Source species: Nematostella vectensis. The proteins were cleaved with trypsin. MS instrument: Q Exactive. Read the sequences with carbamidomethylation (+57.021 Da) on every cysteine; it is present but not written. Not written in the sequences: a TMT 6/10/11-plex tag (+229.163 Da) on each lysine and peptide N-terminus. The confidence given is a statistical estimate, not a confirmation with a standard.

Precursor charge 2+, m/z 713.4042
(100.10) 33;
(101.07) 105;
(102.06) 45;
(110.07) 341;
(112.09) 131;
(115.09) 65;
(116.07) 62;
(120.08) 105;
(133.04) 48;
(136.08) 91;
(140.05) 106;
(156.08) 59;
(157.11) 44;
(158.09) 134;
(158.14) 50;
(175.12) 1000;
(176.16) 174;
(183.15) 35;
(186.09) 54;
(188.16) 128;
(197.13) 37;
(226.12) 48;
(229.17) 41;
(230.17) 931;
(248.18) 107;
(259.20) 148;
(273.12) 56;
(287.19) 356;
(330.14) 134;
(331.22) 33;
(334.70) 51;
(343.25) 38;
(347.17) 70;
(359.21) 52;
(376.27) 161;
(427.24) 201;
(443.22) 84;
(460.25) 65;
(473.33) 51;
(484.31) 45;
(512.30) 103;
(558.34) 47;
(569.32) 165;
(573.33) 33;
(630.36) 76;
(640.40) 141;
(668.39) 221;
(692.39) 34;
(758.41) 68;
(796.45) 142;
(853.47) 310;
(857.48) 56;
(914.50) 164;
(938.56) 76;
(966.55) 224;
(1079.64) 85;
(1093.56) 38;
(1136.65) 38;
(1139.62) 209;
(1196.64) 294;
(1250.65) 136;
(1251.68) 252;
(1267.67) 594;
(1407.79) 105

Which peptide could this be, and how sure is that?
GPQGVQGLLGDR (confidence 99%)

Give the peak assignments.
175.12 is y1; 347.17 is y3; 460.25 is y4; 573.33 is y5; 630.36 is y6; 758.41 is y7; 857.48 is y8; 914.50 is y9; 1139.62 is y11; 287.19 is b1; 512.30 is b3; 569.32 is b4; 668.39 is b5; 796.45 is b6; 853.47 is b7; 966.55 is b8; 1079.64 is b9; 1136.65 is b10; 1251.68 is b11; 157.11 is y1-H2O; 158.09 is y1-NH3; 273.12 is y2-NH3; 330.14 is y3-NH3; 443.22 is y4-NH3; 259.20 is a1; 484.31 is a3; 640.40 is a5; 938.56 is a8; 186.09 is int QG; 226.12 is int PQ; 101.07 is immonium Q; 112.09 is immonium R-NH3; 230.17 is intact tag

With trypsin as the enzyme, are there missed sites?
Missed sites: 0.

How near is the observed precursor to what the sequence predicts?
The m/z calculates to 713.4042, so the error is 0.0 ppm.